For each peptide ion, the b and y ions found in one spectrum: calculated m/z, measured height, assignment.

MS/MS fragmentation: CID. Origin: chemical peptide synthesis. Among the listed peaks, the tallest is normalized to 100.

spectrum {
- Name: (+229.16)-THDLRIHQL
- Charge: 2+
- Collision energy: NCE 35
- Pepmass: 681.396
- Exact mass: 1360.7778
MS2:
331.218:4 (b1); 397.219:3 (y3); 426.748:2 (b5^2); 468.277:3 (b2); 510.303:2 (y4); 516.291:1 (y8^2);
551.820:13 (b7^2); 583.304:100 (b3); 615.849:21 (b8^2); 666.405:5 (y5); 696.388:1 (b4); 779.489:95 (y6);
852.489:3 (b5); 894.516:4 (y7); 965.573:2 (b6); 1031.574:6 (y8); 1102.632:3 (b7)
}

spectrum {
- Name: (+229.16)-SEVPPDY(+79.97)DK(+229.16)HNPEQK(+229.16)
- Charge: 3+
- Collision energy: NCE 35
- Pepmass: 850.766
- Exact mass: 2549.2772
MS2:
317.202:4 (b1); 376.276:7 (y1); 446.245:52 (b2); 491.269:2 (y6^2); 504.334:12 (y2); 545.313:70 (b3);
633.377:3 (y3); 642.366:5 (b4); 669.898:95 (y7^2); 727.412:5 (y8^2); 730.430:41 (y4); 739.419:3 (b5);
785.384:14 (b9^2); 844.473:3 (y5); 854.446:8 (b6); 906.440:9 (y10^2); 910.935:24 (b11^2); 954.966:62 (y11^2);
959.461:1 (b12^2); 981.531:7 (y6); 1003.493:100 (y12^2); 1023.982:9 (b13^2); 1053.027:9 (y13^2); 1088.012:6 (b14^2);
1097.475:3 (b7); 1117.548:1 (y14^2); 1212.502:17 (b8); 1338.789:4 (y7)
}

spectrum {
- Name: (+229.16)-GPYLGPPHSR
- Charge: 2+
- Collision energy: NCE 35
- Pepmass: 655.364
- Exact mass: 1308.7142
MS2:
262.151:7 (y2); 287.192:37 (b1); 382.214:3 (y7^2); 384.244:2 (b2); 399.210:5 (y3); 463.746:1 (y8^2);
496.263:10 (y4); 512.272:5 (y9^2); 524.792:49 (b8^2); 547.308:67 (b3); 568.309:34 (b9^2); 593.315:44 (y5);
650.337:30 (y6); 660.392:25 (b4); 717.413:100 (b5); 763.421:26 (y7); 814.466:15 (b6); 911.519:1 (b7);
926.484:5 (y8); 1023.537:52 (y9); 1048.578:15 (b8); 1135.610:24 (b9)
}

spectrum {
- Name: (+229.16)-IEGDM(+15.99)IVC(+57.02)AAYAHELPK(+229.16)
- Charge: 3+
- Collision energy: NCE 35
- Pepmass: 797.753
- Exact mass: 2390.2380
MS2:
343.254:2 (b1); 376.276:18 (y1); 426.761:5 (y5^2); 472.297:9 (b2); 473.328:100 (y2); 543.811:2 (y7^2);
586.413:18 (y3); 644.345:4 (b4); 715.455:11 (y4); 744.398:39 (y11^2); 791.381:2 (b5); 838.902:7 (b13^2);
852.514:11 (y5); 874.457:4 (y13^2); 903.424:25 (b14^2); 904.465:7 (b6); 923.551:5 (y6); 960.481:21 (y15^2);
1003.533:4 (b7); 1008.492:4 (b16^2); 1025.003:4 (y16^2); 1086.615:5 (y7); 1305.638:2 (b10); 1539.739:4 (b12)
}

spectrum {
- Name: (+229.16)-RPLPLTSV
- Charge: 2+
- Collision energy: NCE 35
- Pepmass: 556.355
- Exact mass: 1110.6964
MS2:
205.118:14 (y2); 306.166:7 (y3); 347.234:21 (b4^2); 386.271:27 (b1); 403.776:34 (b5^2); 419.250:2 (y4);
454.300:100 (b6^2); 483.324:11 (b2); 497.816:73 (b7^2); 516.303:28 (y5); 596.408:33 (b3); 693.461:2 (b4);
726.440:10 (y7); 806.545:37 (b5); 907.593:24 (b6); 994.625:5 (b7)
}

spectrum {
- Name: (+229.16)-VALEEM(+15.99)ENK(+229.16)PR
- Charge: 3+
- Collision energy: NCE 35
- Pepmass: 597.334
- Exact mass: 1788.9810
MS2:
175.119:2 (y1); 272.172:24 (y2); 315.218:2 (y3^2); 329.239:17 (b1); 372.240:100 (y4^2); 400.276:13 (b2);
436.761:13 (y5^2); 510.279:73 (y6^2); 513.360:24 (b3); 574.800:56 (y7^2); 629.430:2 (y3); 639.321:4 (y8^2);
642.402:66 (b4); 695.864:11 (y9^2); 731.382:46 (y10^2); 743.473:17 (y4); 759.916:65 (b9^2); 771.445:90 (b5);
808.442:26 (b10^2); 872.515:4 (y5); 918.480:4 (b6); 1019.551:1 (y6); 1047.523:9 (b7)
}

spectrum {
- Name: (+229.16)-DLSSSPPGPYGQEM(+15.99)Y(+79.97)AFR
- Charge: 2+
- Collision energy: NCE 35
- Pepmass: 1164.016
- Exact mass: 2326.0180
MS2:
345.197:13 (b1); 393.224:2 (y3); 458.281:16 (b2); 545.313:22 (b3); 632.345:22 (b4); 636.254:3 (y4);
719.377:100 (b5); 783.290:6 (y5); 804.831:7 (y13^2); 816.430:10 (b6); 848.347:1 (y14^2); 912.332:1 (y6);
913.483:3 (b7); 970.504:14 (b8); 991.921:1 (y17^2); 1067.557:3 (b9); 1097.412:30 (y8); 1230.620:12 (b10);
1260.475:4 (y9); 1287.642:4 (b11); 1357.528:11 (y10); 1414.550:46 (y11); 1415.700:26 (b12); 1511.603:31 (y12);
1544.743:31 (b13); 1608.655:49 (y13); 1695.687:8 (y14); 1782.719:7 (y15); 1869.751:6 (y16); 1934.808:2 (b15);
1982.835:10 (y17)
}

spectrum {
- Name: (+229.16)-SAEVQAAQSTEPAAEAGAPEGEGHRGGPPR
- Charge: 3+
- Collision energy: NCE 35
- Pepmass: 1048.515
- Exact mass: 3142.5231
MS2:
369.224:8 (y3); 388.239:8 (b2); 417.228:15 (y8^2); 483.267:8 (y5); 510.260:19 (y10^2); 517.282:24 (b3);
616.350:12 (b4); 623.308:4 (y12^2); 639.369:4 (y6); 658.826:2 (y13^2); 687.337:7 (y14^2); 722.856:30 (y15^2);
744.409:18 (b5); 776.427:1 (y7); 787.377:3 (y16^2); 815.446:25 (b6); 822.896:6 (y17^2); 833.449:7 (y8);
858.414:6 (y18^2); 886.483:17 (b7); 906.940:100 (y19^2); 962.492:10 (y9); 1014.542:14 (b8); 1019.513:4 (y10);
1021.986:4 (y21^2); 1065.502:3 (y22^2); 1101.574:8 (b9); 1129.531:10 (y23^2); 1165.049:15 (y24^2); 1200.568:22 (y25^2);
1202.621:3 (b10); 1245.608:2 (y12); 1264.597:19 (y26^2); 1314.131:36 (y27^2); 1331.139:1 (b25^2); 1331.664:56 (b11);
1373.667:5 (y14); 1378.653:12 (y28^2); 1388.160:5 (b27^2); 1414.171:6 (y29^2); 1444.704:7 (y15); 1485.213:5 (b29^2);
1570.791:2 (b14); 1573.747:2 (y16); 1699.834:9 (b15); 1812.874:5 (y19); 1827.892:2 (b17); 1898.929:6 (b18)
}

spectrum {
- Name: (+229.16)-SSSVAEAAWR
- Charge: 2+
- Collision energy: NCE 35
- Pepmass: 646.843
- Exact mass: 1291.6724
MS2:
317.202:12 (b1); 361.198:5 (y2); 404.234:7 (b2); 432.235:7 (y3); 491.266:17 (b3); 503.272:95 (y4);
590.335:35 (b4); 632.315:26 (y5); 661.372:30 (b5); 703.352:23 (y6); 790.414:100 (b6); 802.421:12 (y7);
861.452:39 (b7); 889.453:15 (y8); 932.489:93 (b8); 976.485:26 (y9); 1118.568:17 (b9)
}

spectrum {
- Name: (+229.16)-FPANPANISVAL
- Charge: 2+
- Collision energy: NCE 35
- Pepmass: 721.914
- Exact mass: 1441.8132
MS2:
377.239:33 (b1); 389.239:33 (y4); 545.328:11 (b3); 659.371:56 (b4); 784.456:33 (y8); 827.461:11 (b6);
941.504:33 (b7); 1054.588:100 (b8); 1066.589:44 (y11); 1141.620:11 (b9)
}

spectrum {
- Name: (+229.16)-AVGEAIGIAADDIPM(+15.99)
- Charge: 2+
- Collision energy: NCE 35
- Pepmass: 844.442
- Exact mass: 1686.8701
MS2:
263.106:30 (y2); 301.207:7 (b1); 376.190:1 (y3); 400.276:2 (b2); 586.340:2 (b4); 606.244:2 (y5);
657.377:5 (b5); 677.281:3 (y6); 748.318:18 (y7); 770.461:14 (b6); 827.482:3 (b7); 918.424:6 (y9);
940.567:24 (b8); 1011.604:5 (b9); 1031.508:2 (y10); 1082.641:3 (b10); 1102.545:1 (y11); 1197.668:1 (b11);
1288.609:2 (y13); 1312.695:3 (b12); 1387.677:1 (y14); 1425.779:100 (b13)
}

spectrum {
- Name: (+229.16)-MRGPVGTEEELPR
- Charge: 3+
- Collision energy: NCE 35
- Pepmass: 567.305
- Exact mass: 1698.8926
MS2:
175.119:3 (y1); 259.160:4 (b2^2); 272.172:8 (y2); 287.670:2 (b3^2); 361.211:1 (b1); 385.256:28 (y3);
386.695:5 (y6^2); 414.242:3 (b6^2); 464.765:3 (b7^2); 514.298:17 (y4); 515.264:10 (y9^2); 517.312:2 (b2);
529.287:2 (b8^2); 593.808:21 (b9^2); 643.341:15 (y5); 658.329:100 (b10^2); 670.352:4 (y12^2); 714.871:38 (b11^2);
763.398:6 (b12^2); 770.454:1 (b5); 772.384:36 (y6); 873.431:3 (y7); 930.453:8 (y8); 1029.521:1 (y9);
1126.574:2 (y10); 1183.595:2 (y11); 1315.651:1 (b10)
}

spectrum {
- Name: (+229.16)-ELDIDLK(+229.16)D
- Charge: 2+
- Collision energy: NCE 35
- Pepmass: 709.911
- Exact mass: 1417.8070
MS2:
359.213:19 (b1); 472.297:12 (b2); 474.266:10 (y6^2); 491.303:12 (y2); 587.324:95 (b3); 604.387:93 (y3);
643.392:52 (b7^2); 700.408:26 (b4); 719.414:12 (y4); 815.435:100 (b5); 832.498:67 (y5); 928.519:14 (b6);
947.525:17 (y6); 1060.609:17 (y7)
}